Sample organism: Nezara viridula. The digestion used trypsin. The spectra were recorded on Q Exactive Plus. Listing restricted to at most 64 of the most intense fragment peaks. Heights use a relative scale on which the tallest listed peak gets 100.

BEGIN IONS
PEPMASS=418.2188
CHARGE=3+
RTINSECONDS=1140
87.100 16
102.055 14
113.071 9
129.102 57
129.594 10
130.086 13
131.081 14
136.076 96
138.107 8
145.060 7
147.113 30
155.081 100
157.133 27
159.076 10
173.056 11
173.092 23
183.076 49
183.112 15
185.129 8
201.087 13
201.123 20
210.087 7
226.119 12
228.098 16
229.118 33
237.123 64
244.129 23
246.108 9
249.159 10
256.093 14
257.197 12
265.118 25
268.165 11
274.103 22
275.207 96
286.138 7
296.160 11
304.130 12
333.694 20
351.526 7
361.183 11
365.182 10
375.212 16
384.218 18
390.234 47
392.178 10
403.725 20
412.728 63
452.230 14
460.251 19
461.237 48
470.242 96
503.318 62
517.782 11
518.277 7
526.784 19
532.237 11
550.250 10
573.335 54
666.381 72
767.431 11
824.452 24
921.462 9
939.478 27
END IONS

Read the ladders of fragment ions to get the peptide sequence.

The precursor is at m/z 418.2188, its charge is 3+, and its neutral mass is 1251.635 Da.

We read the y series from the C-terminus, starting from water plus a proton (19.018):
y1 147.113: +128.095 = K
y2 275.207: +128.094 = K
y3 390.234: +115.027 = D
y4 503.318: +113.084 = L/I
y5 666.381: +163.063 = Y
y6 767.431: +101.050 = T
y7 824.452: +57.021 = G
y8 939.478: +115.026 = D
The last y ion falls 313.16 short of MH+, which corresponds to a gap that this step does not resolve

These singly charged ions give only part of the sequence: <gap 313.16>DGTYLDKK. Read L as L or I.

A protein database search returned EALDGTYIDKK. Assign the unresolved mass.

313.16 = EAL (calculated 313.164)
The whole peptide comes to 1251.635 Da, against 1251.635 measured.

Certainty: very high
Fragment assignments:
147.113: y1
275.207: y2
138.107: y2++
390.234: y3
503.318: y4
666.381: y5
333.694: y5++
767.431: y6
384.218: y6++
824.452: y7
412.728: y7++
939.478: y8
470.242: y8++
526.784: y9++
351.526: y9+++
201.087: b2
129.102: y1-H2O
130.086: y1-NH3
257.197: y2-H2O
129.594: y2-NH3++
375.212: y6-H2O++
403.725: y7-H2O++
921.462: y8-H2O
461.237: y8-H2O++
517.782: y9-H2O++
183.076: b2-H2O
296.160: b3-H2O
102.055: a1
173.092: a2
131.081: internal GT-CO
145.060: internal DG-CO
157.133: internal AL-CO
159.076: internal GT
173.056: internal DG
185.129: internal AL
201.123: internal LD-CO
229.118: internal LD
237.123: internal TY-CO
244.129: internal DK
256.093: internal DGT-H2O
265.118: internal TY
274.103: internal DGT
286.138: internal LDG
392.178: internal YID
136.076: immonium Y